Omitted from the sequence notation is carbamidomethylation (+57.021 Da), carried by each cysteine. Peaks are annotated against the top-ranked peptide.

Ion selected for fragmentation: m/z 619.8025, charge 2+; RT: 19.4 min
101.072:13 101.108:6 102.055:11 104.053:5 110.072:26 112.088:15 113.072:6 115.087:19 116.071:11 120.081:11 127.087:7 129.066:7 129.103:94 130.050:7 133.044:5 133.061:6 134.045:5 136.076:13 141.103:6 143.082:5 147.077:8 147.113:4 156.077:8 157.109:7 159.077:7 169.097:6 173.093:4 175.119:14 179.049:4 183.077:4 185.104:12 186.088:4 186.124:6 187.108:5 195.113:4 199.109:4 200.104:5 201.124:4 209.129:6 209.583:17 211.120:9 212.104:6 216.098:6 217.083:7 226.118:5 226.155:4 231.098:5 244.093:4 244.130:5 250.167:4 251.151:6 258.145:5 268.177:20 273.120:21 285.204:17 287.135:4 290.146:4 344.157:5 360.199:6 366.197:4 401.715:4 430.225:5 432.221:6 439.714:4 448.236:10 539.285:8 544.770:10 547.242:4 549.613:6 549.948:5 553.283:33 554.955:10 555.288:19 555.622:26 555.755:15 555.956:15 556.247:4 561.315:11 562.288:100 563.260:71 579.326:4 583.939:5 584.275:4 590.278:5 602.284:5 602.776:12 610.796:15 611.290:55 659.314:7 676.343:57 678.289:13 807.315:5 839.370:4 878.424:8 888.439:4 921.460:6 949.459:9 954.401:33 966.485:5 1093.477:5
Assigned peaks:
134.045: y1 +D
290.146: y2 +R
432.221: y4 +AA
563.260: y5 +M
678.289: y6 +D
954.401: y8 +FE
555.755: y9 2+ +R
285.204: b2 +KR
561.315: b4 +FE
676.343: b5 +D
878.424: b7 +MA
439.714: b7 2+
949.459: b8 +A
553.283: b9 2+ +R
273.120: y2-NH3
344.157: y3-NH3
1093.477: y9-NH3
547.242: y9-NH3 2+
268.177: b2-NH3
659.314: b5-NH3
544.770: b9-NH3 2+
101.108: a1
921.460: a8
610.796: p-H2O 2+
611.290: p-NH3 2+
430.225: int MAAR
102.055: imm. E
104.053: imm. M
112.088: imm. R-NH3
120.081: imm. F
Candidates, best first:
1. KRFEDMAARD, 99%
Formula: C51H83N17O17S | Intensity explained: 41% | Backbone bonds with an ion: 8 of 9 | Residues the ladder does not order: F3-E4

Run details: Derived from Macrostomum lignano. Sample details: strain: DV1; material: tail tissue; extract: deglycosylated. The peptides come from proteins digested with Lys-N. Tandem mass spectra were obtained on Q Exactive by means of HCD fragmentation.